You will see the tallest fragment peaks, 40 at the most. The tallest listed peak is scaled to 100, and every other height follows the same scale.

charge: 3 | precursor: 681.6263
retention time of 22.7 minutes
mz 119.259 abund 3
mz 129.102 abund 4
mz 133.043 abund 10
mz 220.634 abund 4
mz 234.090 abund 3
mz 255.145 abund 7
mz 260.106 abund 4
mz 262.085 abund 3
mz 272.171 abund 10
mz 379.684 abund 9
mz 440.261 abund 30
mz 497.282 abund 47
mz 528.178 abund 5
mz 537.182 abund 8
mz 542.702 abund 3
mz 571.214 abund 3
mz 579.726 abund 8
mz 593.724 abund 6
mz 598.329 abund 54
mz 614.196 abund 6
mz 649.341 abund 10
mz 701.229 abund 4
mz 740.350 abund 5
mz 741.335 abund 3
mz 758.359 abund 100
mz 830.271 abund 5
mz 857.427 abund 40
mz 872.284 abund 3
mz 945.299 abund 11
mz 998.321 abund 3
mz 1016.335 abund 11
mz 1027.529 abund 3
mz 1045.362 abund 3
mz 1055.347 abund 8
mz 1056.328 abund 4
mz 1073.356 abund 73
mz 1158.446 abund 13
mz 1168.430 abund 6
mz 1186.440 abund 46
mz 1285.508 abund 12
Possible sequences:
* SNC[+57.0215]DHSEDAGLVC[+57.0215]TGPAPR | 99%
Mods: carbamidomethylation on C3 and carbamidomethylation on C13
Calculated mass: 2041.8582 Da
Share of listed intensity explained: 94%
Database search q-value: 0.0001
Species: Homo sapiens
Measured neutral mass: 2041.857 Da
Residues the ladder does not order: S1-H5, P16-A17, P18-R19
Ions assigned: 133.043 [C(cam) immonium], 220.634 [y4(2+)], 234.090 [int C[+57.0215]T-CO], 255.145 [y2-NH3], 260.106 [int VC[+57.0215]], 262.085 [int C[+57.0215]T], 272.171 [y2], 379.684 [y7(2+)], 440.261 [y4], 497.282 [y5], 528.178 [b10-H2O(2+)], 537.182 [b10(2+)], 593.724 [b11(2+)], 598.329 [y6], 614.196 [b5], 701.229 [b6], 740.350 [y7-H2O], 741.335 [y7-NH3], 758.359 [y7], 830.271 [b7], 857.427 [y8], 945.299 [b8], 998.321 [b9-H2O], 1016.335 [b9], 1027.529 [y10], 1045.362 [a10], 1055.347 [b10-H2O], 1056.328 [b10-NH3], 1073.356 [b10], 1158.446 [a11], 1168.430 [b11-H2O], 1186.440 [b11], 1285.508 [b12]

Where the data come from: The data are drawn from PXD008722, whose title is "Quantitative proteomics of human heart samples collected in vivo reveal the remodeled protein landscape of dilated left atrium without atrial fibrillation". Biological source: Homo sapiens. Sample details: material: right atrium biopsy; clinical group: mitral valve regurgitation; fraction: 12. Proteolysis was carried out with trypsin. Run on Q Exactive, fragmented with HCD.